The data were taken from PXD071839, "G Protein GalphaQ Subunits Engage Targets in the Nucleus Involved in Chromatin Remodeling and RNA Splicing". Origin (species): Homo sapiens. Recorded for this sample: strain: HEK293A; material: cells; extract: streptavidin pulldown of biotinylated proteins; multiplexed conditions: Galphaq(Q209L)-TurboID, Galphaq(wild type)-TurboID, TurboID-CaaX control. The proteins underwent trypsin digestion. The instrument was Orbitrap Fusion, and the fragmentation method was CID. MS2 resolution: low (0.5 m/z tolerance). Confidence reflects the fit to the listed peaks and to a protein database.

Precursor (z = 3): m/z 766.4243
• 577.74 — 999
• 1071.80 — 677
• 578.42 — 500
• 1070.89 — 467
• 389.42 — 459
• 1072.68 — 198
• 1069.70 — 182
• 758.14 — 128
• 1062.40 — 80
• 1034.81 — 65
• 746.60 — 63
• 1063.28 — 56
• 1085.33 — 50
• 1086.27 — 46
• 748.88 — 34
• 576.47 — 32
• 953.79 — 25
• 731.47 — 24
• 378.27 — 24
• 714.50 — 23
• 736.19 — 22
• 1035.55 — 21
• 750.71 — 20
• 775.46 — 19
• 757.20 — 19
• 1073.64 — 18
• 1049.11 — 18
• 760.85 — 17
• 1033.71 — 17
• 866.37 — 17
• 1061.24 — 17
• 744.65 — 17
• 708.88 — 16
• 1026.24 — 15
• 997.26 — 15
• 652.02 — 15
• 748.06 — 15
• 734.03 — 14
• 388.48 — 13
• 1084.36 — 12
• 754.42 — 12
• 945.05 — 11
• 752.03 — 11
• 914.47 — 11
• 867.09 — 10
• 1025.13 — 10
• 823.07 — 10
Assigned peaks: y7 2+ = 578.42, y11 2+ = 953.79, b11 2+ = 1062.40
Shortlist:
1) (tmtpro)-STC(cam)GK(tmtpro)C(cam)GYPAK(tmtpro)R, 0.90
PTMs: a TMTpro tag on the N-terminus, carbamidomethylation on C3, a TMTpro tag on K5, carbamidomethylation on C6 and a TMTpro tag on K11 | Elemental formula: C80[13C]21H168N22[15N]6O27S2 | Explained intensity: 13% | Cleavages seen: 3 of 11 | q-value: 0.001 | Protein: Large ribosomal subunit protein eL37 (RPL37, P61927) | Location: 32-43 | Taxon: Homo sapiens